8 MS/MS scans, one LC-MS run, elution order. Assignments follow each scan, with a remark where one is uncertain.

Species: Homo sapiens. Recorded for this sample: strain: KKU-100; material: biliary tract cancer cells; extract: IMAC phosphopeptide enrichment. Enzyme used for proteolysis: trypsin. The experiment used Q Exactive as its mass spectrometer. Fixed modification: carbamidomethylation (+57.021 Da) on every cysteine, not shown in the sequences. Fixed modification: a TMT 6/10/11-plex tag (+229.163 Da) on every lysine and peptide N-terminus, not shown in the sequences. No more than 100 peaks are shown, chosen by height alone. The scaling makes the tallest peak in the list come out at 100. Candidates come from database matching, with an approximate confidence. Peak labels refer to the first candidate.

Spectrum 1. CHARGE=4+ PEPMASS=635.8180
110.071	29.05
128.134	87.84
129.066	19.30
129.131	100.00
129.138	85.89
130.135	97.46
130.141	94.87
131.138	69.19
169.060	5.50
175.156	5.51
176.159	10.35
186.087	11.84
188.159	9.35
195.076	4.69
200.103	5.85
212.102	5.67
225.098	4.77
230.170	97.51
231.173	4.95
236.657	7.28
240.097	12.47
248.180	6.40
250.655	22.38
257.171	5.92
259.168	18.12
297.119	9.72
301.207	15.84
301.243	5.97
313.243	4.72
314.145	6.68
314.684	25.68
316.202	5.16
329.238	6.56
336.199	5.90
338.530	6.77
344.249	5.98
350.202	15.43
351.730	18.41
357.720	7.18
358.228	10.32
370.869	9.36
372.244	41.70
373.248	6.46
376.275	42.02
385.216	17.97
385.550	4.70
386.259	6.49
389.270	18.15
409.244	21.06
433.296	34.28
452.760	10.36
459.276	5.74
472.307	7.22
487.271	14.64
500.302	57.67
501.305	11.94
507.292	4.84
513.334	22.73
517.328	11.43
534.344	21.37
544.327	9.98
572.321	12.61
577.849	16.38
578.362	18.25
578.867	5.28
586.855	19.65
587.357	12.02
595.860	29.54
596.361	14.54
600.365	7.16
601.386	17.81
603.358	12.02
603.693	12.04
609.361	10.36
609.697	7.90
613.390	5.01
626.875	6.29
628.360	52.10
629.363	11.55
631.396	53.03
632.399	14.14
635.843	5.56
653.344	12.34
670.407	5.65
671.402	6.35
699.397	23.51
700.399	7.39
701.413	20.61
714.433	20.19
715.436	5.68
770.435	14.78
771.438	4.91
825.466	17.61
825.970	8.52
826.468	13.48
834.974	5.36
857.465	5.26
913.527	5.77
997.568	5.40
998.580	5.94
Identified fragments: 129.131 = tag reporter, 230.170 = intact tag, 130.135 = tag reporter, 130.141 = tag reporter, 128.134 = tag reporter, 129.138 = tag reporter, 131.138 = tag reporter, 500.302 = b3, 631.396 = y4, 628.360 = b4, 376.275 = y1, 372.244 = b2, 433.296 = y2, 699.397 = b5, 534.344 = y3, 714.433 = y5-H3PO4, 301.207 = b1, 770.435 = b6, 632.399 = y4 iso1, 501.305 = b3 iso1, 629.363 = b4 iso1, 700.399 = b5 iso1, 472.307 = a3, 357.720 = y5-H3PO4^2+, 600.365 = a4, 314.145 = QGQ internal, 373.248 = b2 iso1, 671.402 = a5, 344.249 = a2, 913.527 = y7-H3PO4, 715.436 = y5-H3PO4 iso1, 857.465 = b7, 316.202 = y4^2+, 613.390 = y4-H2O, 231.173 = intact tag iso1, 771.438 = b6 iso1
Peptide call: AAQQAASSSGQGQQAQT[+79.9663]PTGK [99%]
Theoretical neutral mass: 2539.2434 Da
Precursor mass error: -0.2 ppm
Bonds covered: 11 of 20
Taxon: Homo sapiens

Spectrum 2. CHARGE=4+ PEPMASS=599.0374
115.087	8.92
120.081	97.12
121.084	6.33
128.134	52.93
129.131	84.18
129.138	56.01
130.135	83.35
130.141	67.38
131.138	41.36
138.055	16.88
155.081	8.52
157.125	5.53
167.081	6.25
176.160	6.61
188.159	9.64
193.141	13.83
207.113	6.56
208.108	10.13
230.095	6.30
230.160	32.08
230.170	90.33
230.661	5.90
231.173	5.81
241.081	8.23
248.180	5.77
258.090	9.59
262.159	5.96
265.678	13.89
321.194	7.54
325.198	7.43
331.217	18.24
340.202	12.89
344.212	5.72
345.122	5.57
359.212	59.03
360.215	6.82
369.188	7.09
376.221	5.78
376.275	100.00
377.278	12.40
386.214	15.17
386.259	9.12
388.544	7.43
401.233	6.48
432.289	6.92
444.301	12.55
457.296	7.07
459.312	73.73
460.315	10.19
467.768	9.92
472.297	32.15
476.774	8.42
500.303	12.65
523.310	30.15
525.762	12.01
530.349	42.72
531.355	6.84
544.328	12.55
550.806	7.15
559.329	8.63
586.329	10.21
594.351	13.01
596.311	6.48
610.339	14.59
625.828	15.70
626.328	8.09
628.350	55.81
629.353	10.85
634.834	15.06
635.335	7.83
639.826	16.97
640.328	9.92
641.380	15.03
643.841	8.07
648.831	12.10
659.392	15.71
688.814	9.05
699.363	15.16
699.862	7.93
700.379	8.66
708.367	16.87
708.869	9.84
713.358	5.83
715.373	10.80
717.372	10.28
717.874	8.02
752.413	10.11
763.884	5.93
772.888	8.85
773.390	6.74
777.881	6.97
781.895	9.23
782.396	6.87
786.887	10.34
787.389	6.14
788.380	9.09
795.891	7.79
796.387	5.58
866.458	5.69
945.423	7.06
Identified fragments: 376.275 = y1, 120.081 = Imm-F, 230.170 = intact tag, 129.131 = tag reporter, 130.135 = tag reporter, 459.312 = y2-CH4SO, 130.141 = tag reporter, 359.212 = b1, 129.138 = tag reporter, 628.350 = b4-H3PO4, 128.134 = tag reporter, 530.349 = y3-CH4SO, 131.138 = tag reporter, 472.297 = b2, 230.160 = y2-CH4SO^2+, 523.310 = y2, 331.217 = a1, 659.392 = y4-CH4SO, 594.351 = y3, 444.301 = a2, 377.278 = y1 iso1, 648.831 = b10-H3PO4^2+, 525.762 = b7^2+, 629.353 = b4-H3PO4 iso1, 786.887 = b12-H3PO4^2+, 460.315 = y2-CH4SO iso1, 688.814 = b10-H2O^2+, 559.329 = b3, 476.774 = b7-H3PO4^2+, 325.198 = PAR internal, 531.355 = y3-CH4SO iso1, 360.215 = b1 iso1, 121.084 = Imm-F iso1, 787.389 = b12-H3PO4^2+ iso1, 262.159 = y2^2+, 230.661 = y2-CH4SO^2+ iso1, 231.173 = intact tag iso1, 345.122 = PCS internal
Peptide call: EISS[+79.9663]PARPCSFEEAM[+15.9949]K [85%] / EISSPARPCS[+79.9663]FEEAM[+15.9949]K [10%]
The fragments leave the site open.
Theoretical neutral mass: 2392.1210 Da
Precursor mass error: -0.2 ppm
Bonds covered: 7 of 15
Taxon: Homo sapiens

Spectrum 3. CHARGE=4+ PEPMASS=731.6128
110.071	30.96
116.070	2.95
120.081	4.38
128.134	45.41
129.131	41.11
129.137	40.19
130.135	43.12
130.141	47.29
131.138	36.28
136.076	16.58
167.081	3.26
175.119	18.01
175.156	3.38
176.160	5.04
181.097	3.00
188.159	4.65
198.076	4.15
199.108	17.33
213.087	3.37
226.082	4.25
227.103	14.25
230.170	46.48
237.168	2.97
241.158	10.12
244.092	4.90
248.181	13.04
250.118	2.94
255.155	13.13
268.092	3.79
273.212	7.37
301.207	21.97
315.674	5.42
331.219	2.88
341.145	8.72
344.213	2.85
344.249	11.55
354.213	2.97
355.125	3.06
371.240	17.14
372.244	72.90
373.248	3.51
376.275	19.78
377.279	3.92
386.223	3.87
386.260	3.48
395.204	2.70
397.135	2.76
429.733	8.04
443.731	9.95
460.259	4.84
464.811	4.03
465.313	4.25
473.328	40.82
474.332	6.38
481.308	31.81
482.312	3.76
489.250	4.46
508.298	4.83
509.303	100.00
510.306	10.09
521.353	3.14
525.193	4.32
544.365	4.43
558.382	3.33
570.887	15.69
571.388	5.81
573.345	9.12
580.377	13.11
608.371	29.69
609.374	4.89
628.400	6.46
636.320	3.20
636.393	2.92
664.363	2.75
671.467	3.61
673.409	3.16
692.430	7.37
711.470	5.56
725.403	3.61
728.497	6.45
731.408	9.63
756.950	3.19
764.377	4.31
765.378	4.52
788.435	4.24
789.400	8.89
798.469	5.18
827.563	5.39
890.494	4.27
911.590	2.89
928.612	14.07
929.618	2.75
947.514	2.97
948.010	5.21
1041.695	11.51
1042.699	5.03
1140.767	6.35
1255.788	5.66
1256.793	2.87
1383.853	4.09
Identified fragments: 509.303 = b3, 372.244 = b2, 130.141 = tag reporter, 230.170 = intact tag, 128.134 = tag reporter, 130.135 = tag reporter, 129.131 = tag reporter, 129.137 = tag reporter, 131.138 = tag reporter, 481.308 = a3, 110.071 = Imm-H, 608.371 = b4, 301.207 = b1, 175.119 = y1, 199.108 = PE-CO internal, 371.240 = y3, 570.887 = y8^2+, 227.103 = PE internal, 928.612 = y6, 255.155 = b3^2+, 580.377 = a4, 344.249 = a2, 1041.695 = y7, 510.306 = b3 iso1, 341.145 = PEN internal, 273.212 = a1, 692.430 = y10^2+, 628.400 = y9^2+, 728.497 = y4, 1140.767 = y8, 571.388 = y8^2+ iso1, 1255.788 = y9, 711.470 = y4-NH3, 827.563 = y5, 798.469 = y12-H3PO4^2+, 1042.699 = y7 iso1, 244.092 = EN internal, 609.374 = b4 iso1, 465.313 = y6^2+ iso1, 226.082 = EN-H2O internal, 1383.853 = y10, 464.811 = y6^2+, 482.312 = a3 iso1, 671.467 = LTVK internal, 373.248 = b2 iso1, 558.382 = TVK internal, 756.950 = y11^2+, 521.353 = y7^2+, 354.213 = y3-NH3, 911.590 = y6-NH3, 1256.793 = y9 iso1, 344.213 = b5-H2O^2+, 929.618 = y6 iso1
Peptide call: AAHVPENS[+79.9663]DT[+79.9663]EQDVLTVKPVR [99%]
Theoretical neutral mass: 2922.4295 Da
Precursor mass error: -2.5 ppm
Bonds covered: 14 of 20
Taxon: Homo sapiens

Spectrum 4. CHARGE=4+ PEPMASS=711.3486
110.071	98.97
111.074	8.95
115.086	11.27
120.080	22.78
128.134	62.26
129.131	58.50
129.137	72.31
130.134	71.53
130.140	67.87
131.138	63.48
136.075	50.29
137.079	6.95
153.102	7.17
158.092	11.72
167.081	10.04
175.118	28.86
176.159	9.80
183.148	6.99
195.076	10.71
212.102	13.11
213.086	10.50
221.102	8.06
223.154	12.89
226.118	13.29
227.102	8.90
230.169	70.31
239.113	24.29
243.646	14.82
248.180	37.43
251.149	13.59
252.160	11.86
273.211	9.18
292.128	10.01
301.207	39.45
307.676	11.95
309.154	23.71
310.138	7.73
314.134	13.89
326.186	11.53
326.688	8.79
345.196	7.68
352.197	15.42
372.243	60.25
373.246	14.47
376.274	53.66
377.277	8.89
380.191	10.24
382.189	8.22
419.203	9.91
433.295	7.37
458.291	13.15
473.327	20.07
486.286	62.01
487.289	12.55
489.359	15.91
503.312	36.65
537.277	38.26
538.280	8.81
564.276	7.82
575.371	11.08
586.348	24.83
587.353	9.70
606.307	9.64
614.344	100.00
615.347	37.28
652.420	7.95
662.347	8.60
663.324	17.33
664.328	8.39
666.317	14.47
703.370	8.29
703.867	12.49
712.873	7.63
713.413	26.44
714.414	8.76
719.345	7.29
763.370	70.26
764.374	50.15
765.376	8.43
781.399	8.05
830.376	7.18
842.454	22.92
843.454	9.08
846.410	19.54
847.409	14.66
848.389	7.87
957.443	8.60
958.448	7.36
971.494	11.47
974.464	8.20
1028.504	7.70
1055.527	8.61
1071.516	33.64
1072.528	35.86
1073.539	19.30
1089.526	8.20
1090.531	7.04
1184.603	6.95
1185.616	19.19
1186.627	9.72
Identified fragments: 614.344 = b4, 110.071 = Imm-H, 129.137 = tag reporter, 130.134 = tag reporter, 230.169 = intact tag, 763.370 = y6, 130.140 = tag reporter, 131.138 = tag reporter, 128.134 = tag reporter, 486.286 = b3, 372.243 = b2, 129.131 = tag reporter, 764.374 = y6 iso1, 301.207 = b1, 537.277 = y4, 615.347 = b4 iso1, 1072.528 = y9-H3PO4 iso1, 1071.516 = y9-H3PO4, 175.118 = y1, 713.413 = b5, 586.348 = a4, 239.113 = HT internal, 842.454 = b6, 120.080 = Imm-F, 846.410 = y7-H3PO4, 1073.539 = y9-H3PO4 iso2, 352.197 = TLH internal, 847.409 = y7-H3PO4 iso1, 373.246 = b2 iso1, 666.317 = y5, 251.149 = LH internal, 226.118 = PQ internal, 458.291 = a3, 223.154 = LH-CO internal, 487.289 = b3 iso1, 703.867 = b11-H2O^2+ iso1, 158.092 = y1-NH3, 971.494 = b7, 419.203 = y3-NH3, 587.353 = a4 iso1, 273.211 = a1, 843.454 = b6 iso1, 111.074 = Imm-H iso1, 227.102 = PE internal, 538.280 = y4 iso1, 714.414 = b5 iso1, 1055.527 = b8-NH3, 765.376 = y6 iso2, 703.370 = b11-H2O^2+, 382.189 = y6^2+, 974.464 = y8-H3PO4, 221.102 = HT-H2O internal, 1184.603 = y10-H3PO4
Peptide call: AANQVEETLHTHLPQT[+79.9663]PETNFR [95%]
Theoretical neutral mass: 2841.3650 Da
Precursor mass error: +0.1 ppm
Bonds covered: 11 of 21
Taxon: Homo sapiens

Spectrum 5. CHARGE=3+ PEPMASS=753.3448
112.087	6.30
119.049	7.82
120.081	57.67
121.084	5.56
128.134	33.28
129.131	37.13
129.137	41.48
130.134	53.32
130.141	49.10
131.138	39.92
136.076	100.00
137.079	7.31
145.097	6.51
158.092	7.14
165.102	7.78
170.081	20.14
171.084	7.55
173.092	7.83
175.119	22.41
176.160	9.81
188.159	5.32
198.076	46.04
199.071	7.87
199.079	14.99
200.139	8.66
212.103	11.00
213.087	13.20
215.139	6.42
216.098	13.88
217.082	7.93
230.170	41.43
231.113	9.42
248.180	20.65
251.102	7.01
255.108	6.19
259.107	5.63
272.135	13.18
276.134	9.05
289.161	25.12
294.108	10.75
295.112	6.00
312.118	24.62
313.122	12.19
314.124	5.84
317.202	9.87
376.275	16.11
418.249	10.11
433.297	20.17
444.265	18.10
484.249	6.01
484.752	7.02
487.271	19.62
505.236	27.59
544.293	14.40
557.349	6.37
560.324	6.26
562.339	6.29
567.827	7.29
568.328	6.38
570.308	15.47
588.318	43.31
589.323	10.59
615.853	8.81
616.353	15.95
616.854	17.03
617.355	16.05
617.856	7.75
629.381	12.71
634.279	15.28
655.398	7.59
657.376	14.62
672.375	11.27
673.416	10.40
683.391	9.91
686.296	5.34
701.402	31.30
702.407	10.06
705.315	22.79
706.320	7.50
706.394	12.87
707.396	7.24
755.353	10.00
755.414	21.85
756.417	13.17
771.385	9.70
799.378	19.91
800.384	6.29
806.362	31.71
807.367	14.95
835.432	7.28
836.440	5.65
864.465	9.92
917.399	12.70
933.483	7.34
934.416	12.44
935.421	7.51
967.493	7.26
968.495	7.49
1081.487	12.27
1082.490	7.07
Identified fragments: 136.076 = Imm-Y, 120.081 = Imm-F, 130.134 = tag reporter, 130.141 = tag reporter, 588.318 = b4-H3PO4, 129.137 = tag reporter, 230.170 = intact tag, 131.138 = tag reporter, 129.131 = tag reporter, 128.134 = tag reporter, 806.362 = y7, 701.402 = b5-H3PO4, 505.236 = y4, 289.161 = y2, 705.315 = y6, 175.119 = y1, 799.378 = b5, 487.271 = b3-H3PO4, 634.279 = y5, 807.367 = y7 iso1, 216.098 = SQ internal, 272.135 = y2-NH3, 917.399 = y8-NH3, 934.416 = y8, 1081.487 = y9, 589.323 = b4-H3PO4 iso1, 418.249 = b2, 702.407 = b5-H3PO4 iso1, 864.465 = b6-H3PO4, 317.202 = b1, 771.385 = a5, 276.134 = QF internal, 217.082 = ES internal, 199.071 = ES-H2O internal, 173.092 = TA internal, 935.421 = y8 iso1, 706.320 = y6 iso1, 137.079 = Imm-Y iso1, 158.092 = y1-NH3, 1082.490 = y9 iso1, 251.102 = YS internal, 145.097 = TA-CO internal, 215.139 = TL internal, 112.087 = Imm-R-NH3, 800.384 = b5 iso1, 121.084 = Imm-F iso1, 686.296 = b4
Peptide call: STS[+79.9663]TLYSQFQTAESENR [90%] / STST[+79.9663]LYSQFQTAESENR [5%]
The fragments leave the site open.
Theoretical neutral mass: 2257.0103 Da
Precursor mass error: +1.0 ppm
Bonds covered: 12 of 16
Taxon: Homo sapiens

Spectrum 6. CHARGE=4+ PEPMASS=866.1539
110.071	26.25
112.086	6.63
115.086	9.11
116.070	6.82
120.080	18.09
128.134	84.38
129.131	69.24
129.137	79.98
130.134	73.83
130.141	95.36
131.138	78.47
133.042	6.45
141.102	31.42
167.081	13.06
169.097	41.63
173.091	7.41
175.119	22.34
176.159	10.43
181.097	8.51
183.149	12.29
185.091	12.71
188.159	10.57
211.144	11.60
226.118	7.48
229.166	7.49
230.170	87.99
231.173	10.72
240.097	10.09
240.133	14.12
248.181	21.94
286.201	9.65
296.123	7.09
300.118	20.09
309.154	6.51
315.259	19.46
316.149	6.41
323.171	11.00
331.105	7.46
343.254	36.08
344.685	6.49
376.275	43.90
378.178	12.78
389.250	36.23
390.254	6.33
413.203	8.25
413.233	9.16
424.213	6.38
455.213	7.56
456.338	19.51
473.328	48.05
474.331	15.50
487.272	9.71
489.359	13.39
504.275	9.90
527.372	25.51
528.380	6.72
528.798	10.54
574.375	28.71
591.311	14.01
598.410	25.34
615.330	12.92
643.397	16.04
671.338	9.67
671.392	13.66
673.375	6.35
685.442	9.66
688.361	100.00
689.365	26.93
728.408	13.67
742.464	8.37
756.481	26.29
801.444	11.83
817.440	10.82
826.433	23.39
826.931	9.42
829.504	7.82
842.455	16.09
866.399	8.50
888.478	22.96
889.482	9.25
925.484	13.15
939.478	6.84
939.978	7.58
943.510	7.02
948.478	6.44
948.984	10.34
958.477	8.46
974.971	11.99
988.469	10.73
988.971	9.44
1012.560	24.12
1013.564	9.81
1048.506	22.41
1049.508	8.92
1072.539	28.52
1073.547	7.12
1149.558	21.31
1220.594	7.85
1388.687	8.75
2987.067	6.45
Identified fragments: 688.361 = y6, 130.141 = tag reporter, 230.170 = intact tag, 128.134 = tag reporter, 129.137 = tag reporter, 131.138 = tag reporter, 130.134 = tag reporter, 129.131 = tag reporter, 389.250 = y3, 343.254 = b1, 689.365 = y6 iso1, 527.372 = b3, 598.410 = b4, 1012.560 = b9-H3PO4, 888.478 = y8, 1048.506 = y9, 175.119 = y1, 1149.558 = y10, 300.118 = PSD internal, 456.338 = b2, 315.259 = a1, 240.133 = PAA internal, 591.311 = y5, 801.444 = y7, 988.469 = b17-H3PO4^2+, 231.173 = intact tag iso1, 504.275 = y4, 1013.564 = b9-H3PO4 iso1, 671.338 = y6-NH3, 685.442 = b5, 988.971 = b17-H3PO4^2+ iso1, 889.482 = y8 iso1, 1049.508 = y9 iso1, 1388.687 = y13, 742.464 = b6, 413.203 = LPSD internal, 1220.594 = y11, 829.504 = b7, 528.380 = b3 iso1, 112.086 = Imm-R-NH3, 344.685 = y6^2+, 133.042 = Imm-C(cam), 316.149 = SDL internal, 390.254 = y3 iso1
Peptide call: LLAASGSNS[+79.9663]PTRSES[+79.9663]PEPAATCSLPSDLTR [65%] / LLAASGSNS[+79.9663]PTRS[+79.9663]ESPEPAATCSLPSDLTR [15%] / LLAASGSNS[+79.9663]PT[+79.9663]RSESPEPAATCSLPSDLTR [10%]
The fragments leave the site open.
Taxon: Homo sapiens

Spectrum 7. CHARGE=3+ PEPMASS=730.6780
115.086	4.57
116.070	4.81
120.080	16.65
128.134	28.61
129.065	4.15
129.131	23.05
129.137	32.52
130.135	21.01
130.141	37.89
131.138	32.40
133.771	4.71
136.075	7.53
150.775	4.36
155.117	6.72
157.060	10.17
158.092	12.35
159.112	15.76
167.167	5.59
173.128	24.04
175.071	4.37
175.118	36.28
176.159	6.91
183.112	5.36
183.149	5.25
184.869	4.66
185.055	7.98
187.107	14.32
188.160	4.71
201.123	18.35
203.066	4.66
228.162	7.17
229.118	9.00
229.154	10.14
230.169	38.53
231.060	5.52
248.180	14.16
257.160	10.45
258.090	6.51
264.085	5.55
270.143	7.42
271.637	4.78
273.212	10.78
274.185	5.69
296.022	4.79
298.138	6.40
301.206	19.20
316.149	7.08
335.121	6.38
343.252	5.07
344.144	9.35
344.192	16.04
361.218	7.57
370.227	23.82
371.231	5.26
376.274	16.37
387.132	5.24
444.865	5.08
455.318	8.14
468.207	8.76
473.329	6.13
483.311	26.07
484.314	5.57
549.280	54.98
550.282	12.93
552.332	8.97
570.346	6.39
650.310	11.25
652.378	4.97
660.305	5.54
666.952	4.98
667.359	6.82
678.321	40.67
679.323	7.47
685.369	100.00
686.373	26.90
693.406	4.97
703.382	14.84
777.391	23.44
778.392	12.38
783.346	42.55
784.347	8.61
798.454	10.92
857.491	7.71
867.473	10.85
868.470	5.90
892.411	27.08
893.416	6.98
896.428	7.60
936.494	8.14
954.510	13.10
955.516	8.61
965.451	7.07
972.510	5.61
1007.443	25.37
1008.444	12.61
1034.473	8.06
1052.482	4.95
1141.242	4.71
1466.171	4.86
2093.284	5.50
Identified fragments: 685.369 = b5-H3PO4, 549.280 = y5, 783.346 = b5, 678.321 = y6, 230.169 = intact tag, 130.141 = tag reporter, 175.118 = y1, 129.137 = tag reporter, 131.138 = tag reporter, 128.134 = tag reporter, 892.411 = y8, 686.373 = b5-H3PO4 iso1, 483.311 = b3-H3PO4, 1007.443 = y9, 173.128 = LS-CO internal, 370.227 = b2-H3PO4, 777.391 = y7, 129.131 = tag reporter, 130.135 = tag reporter, 301.206 = b1, 201.123 = LS internal, 344.192 = y3-NH3, 159.112 = SV-CO internal, 187.107 = SV internal, 550.282 = y5 iso1, 1008.444 = y9 iso1, 778.392 = y7 iso1, 158.092 = y1-NH3, 650.310 = b4-H2O, 798.454 = b6-H3PO4, 273.212 = a1, 257.160 = y2-NH3, 157.060 = SS-H2O internal, 344.144 = LDD internal, 229.118 = DL internal, 468.207 = b2, 784.347 = b5 iso1, 185.055 = SD-H2O internal, 896.428 = b6, 361.218 = y3, 679.323 = y6 iso1, 316.149 = LSD internal, 965.451 = b7-H2O, 893.416 = y8 iso1, 298.138 = LSD-H2O internal, 570.346 = b4-H3PO4, 274.185 = y2, 972.510 = b8-H3PO4, 484.314 = b3-H3PO4 iso1, 660.305 = y6-H2O, 231.060 = DD internal, 183.112 = LS-H2O internal, 371.231 = b2-H3PO4 iso1, 1052.482 = b8-H2O, 203.066 = SD internal, 175.071 = SS internal
Peptide call: AS[+79.9663]LSDLSSLDDVEGMSVR [99%]
Theoretical neutral mass: 2189.0126 Da
Precursor mass error: -0.2 ppm
Bonds covered: 12 of 17
Taxon: Homo sapiens

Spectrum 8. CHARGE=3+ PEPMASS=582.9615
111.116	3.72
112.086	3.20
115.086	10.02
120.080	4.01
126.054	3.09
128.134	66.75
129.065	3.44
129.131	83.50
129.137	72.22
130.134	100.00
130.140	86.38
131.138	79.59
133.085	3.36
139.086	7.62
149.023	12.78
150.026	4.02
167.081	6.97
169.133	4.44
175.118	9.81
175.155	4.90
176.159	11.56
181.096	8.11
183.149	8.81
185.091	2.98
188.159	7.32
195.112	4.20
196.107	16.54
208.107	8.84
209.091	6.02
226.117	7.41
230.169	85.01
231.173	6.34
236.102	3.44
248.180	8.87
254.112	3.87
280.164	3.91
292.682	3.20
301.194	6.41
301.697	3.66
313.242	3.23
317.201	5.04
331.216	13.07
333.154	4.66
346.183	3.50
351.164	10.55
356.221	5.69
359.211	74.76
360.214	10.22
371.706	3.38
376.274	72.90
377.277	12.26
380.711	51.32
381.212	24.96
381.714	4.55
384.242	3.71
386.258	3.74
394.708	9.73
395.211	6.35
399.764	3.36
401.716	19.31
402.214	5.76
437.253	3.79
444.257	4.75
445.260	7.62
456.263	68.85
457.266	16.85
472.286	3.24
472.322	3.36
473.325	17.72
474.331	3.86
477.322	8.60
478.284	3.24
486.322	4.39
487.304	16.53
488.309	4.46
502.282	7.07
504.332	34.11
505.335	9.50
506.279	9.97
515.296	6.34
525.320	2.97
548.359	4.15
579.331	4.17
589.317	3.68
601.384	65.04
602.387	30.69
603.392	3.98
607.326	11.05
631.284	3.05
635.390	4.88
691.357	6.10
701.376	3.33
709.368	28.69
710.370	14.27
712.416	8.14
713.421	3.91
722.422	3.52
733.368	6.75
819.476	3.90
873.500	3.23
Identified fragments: 130.134 = tag reporter, 130.140 = tag reporter, 230.169 = intact tag, 129.131 = tag reporter, 131.138 = tag reporter, 359.211 = b1, 376.274 = y1, 129.137 = tag reporter, 128.134 = tag reporter, 331.216 = a1, 377.277 = y1 iso1, 607.326 = b3, 360.214 = b1 iso1, 506.279 = b2, 477.322 = y2, 733.368 = b5-H3PO4, 231.173 = intact tag iso1, 635.390 = y4, 579.331 = a3, 548.359 = y3, 120.080 = Imm-F, 819.476 = y6, 589.317 = b3-H2O, 722.422 = y5, 478.284 = a2
Peptide call: EFTGS[+79.9663]PPSSATK [98%]
Theoretical neutral mass: 1745.8643 Da
Precursor mass error: -0.9 ppm
Bonds covered: 9 of 11
Taxon: Homo sapiens